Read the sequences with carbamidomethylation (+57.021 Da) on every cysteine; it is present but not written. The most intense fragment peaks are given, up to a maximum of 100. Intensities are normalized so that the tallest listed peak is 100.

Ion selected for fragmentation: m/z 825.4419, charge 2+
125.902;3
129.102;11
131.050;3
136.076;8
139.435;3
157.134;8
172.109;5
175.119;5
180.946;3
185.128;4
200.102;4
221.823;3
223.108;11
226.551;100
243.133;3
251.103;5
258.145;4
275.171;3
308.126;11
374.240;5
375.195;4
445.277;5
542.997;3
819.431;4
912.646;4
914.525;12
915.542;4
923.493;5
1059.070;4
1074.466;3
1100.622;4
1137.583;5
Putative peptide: SYGLESVGDAILAVQK
Confidence in the match: 90%
Modifications: none
Monoisotopic mass: 1648.8672 Da
Cleavages seen: 7 of 15
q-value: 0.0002
Stretches of unproven order: S1-Y2, L4-E5, S6-V7, G8-L12, Q15-K16
Ion assignments:
275.171 y2
374.240 y3
445.277 y4
914.525 y9
1100.622 y11
251.103 b2
308.126 b3
129.102 y1-H2O
258.145 y2-NH3
223.108 a2
136.076 Y immonium

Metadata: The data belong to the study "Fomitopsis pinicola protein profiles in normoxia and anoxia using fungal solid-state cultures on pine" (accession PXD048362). Organism of origin: Fomitopsis pinicola. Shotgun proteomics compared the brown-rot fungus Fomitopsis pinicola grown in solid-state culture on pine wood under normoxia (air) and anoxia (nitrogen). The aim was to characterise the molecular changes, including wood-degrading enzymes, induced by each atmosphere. The enzyme used for digestion was trypsin. These spectra were measured on Orbitrap Exploris 480.